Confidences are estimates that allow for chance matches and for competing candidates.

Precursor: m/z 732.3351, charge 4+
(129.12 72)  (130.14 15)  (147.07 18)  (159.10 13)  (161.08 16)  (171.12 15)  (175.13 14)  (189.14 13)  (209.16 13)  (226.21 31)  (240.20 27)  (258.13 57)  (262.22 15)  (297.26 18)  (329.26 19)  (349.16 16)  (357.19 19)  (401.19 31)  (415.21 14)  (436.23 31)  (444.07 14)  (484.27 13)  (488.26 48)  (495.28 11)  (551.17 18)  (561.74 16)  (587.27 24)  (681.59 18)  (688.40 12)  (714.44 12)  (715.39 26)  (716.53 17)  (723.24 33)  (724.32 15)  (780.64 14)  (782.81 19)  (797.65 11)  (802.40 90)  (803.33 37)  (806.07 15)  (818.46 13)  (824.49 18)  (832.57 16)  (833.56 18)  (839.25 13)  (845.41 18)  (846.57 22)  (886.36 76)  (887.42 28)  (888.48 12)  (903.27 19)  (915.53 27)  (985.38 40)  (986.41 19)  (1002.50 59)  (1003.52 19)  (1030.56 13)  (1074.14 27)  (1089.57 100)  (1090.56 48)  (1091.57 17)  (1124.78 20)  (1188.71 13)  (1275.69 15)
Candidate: ANKTS(ph)PTSGEGTRPGGIIHVYGDDSSDK, 80%; ANKT(ph)SPTSGEGTRPGGIIHVYGDDSSDK, 10%; ANKTSPTS(ph)GEGTRPGGIIHVYGDDSSDK, 5%
Too few site-determining ions to place the modification firmly.
Protein: C-Jun-amino-terminal kinase-interacting protein 3 (Mapk8ip3, Q9ESN9)
Location: 1188-1215
Species: Mus musculus
Observed mass: 2925.311 Da
Assigned peaks for the leading candidate:
y1-H2O	129.12
y1	147.07
y3^2	175.13
y2	262.22
y3	349.16
b4	415.21
y4	436.23
b5-H3PO4	484.27
y14^3	488.26
y5	551.17
y10^2	561.74
y7	723.24
y7 iso1	724.32
y15^2	780.64
b17-H3PO4^2	797.65
b17^2	846.57
y8	886.36
y8 iso1	887.42
b18^2	903.27
y9	985.38
y9 iso1	986.41
y20^2	1030.56
y21^2	1074.14
y22^2	1124.78
b23^2	1188.71

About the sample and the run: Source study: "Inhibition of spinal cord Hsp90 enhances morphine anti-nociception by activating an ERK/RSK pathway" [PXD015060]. The sample comes from Mus musculus. Sample conditions: material: spinal cord lysate; extract: SDS-PAGE gel slice, in-gel trypsin digest. Tandem mass spectra were obtained on Orbitrap Fusion Lumos. MS2 resolution: low (0.5 m/z tolerance).